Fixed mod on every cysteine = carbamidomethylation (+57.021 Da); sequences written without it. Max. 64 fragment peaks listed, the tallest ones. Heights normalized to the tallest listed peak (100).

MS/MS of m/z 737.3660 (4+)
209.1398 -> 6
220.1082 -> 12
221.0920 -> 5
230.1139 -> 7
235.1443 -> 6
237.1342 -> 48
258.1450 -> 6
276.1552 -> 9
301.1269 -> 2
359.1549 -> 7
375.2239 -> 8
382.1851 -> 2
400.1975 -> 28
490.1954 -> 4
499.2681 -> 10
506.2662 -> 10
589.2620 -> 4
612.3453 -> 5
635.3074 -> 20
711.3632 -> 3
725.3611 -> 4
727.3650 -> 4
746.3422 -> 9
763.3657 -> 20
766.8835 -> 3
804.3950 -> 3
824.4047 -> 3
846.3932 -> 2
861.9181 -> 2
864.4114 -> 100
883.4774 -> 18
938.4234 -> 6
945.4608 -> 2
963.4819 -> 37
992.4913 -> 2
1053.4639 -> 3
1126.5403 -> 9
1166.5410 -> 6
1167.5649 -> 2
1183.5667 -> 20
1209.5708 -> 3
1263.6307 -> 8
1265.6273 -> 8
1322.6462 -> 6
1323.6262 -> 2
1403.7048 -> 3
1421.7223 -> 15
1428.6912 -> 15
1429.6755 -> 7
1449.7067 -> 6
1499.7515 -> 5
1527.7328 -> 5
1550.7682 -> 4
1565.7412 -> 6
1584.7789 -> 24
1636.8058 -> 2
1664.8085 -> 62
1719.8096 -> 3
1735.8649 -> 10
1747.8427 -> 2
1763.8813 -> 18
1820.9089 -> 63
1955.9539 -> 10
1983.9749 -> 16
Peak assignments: 276.1552 y2; 375.2239 y3; 506.2662 y4; 635.3074 y5; 763.3657 y6; 382.1851 y6^2; 864.4114 y7; 963.4819 y8; 1126.5403 y9; 1183.5667 y10; 237.1342 b2; 400.1975 b3; 499.2681 b4; 612.3453 b5; 727.3650 b6; 883.4774 b7; 1263.6307 b11; 1449.7067 b12; 725.3611 b12^2; 1550.7682 b13; 804.3950 b14^2; 1664.8085 b15; 1763.8813 b16; 1820.9089 b17; 1983.9749 b18; 992.4913 b18^2; 258.1450 y2-H2O; 746.3422 y6-NH3; 846.3932 y7-H2O; 945.4608 y8-H2O; 1166.5410 y10-NH3; 1322.6462 y12-NH3; 861.9181 y16-H2O^2; 766.8835 b13-H2O^2; 824.4047 b15-NH3^2; 209.1398 a2; 1421.7223 a12; 221.0920 internal GY; 230.1139 internal TQ; 301.1269 internal HY; 359.1549 internal TQE; 490.1954 internal TQEM
Ranked matches:
#1 VHYVLDRPPEGWTGGVGYVTQEMVEK (secure, 99%)
Modifications: none | Elemental formula: C133H200N34O40S | Theoretical neutral mass: 2945.4382 Da | Mass error: -1.1 ppm | Source protein: NADH-cytochrome b5 reductase (SMACR_08879, A0A8S9A0G8) | Species: Sordaria macrospora | Residues whose order the peaks leave open: V1-H2, P8-G11, E25-K26

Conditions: Taxon: Sordaria macrospora. Sample details: strain: R19027 (wild type); genotype: wild type; genome: PRJNA391581; material: mycelium; time: 7 days; medium: BMM liquid medium; method: trypsin digestion, pH 8. The enzyme used for digestion was trypsin.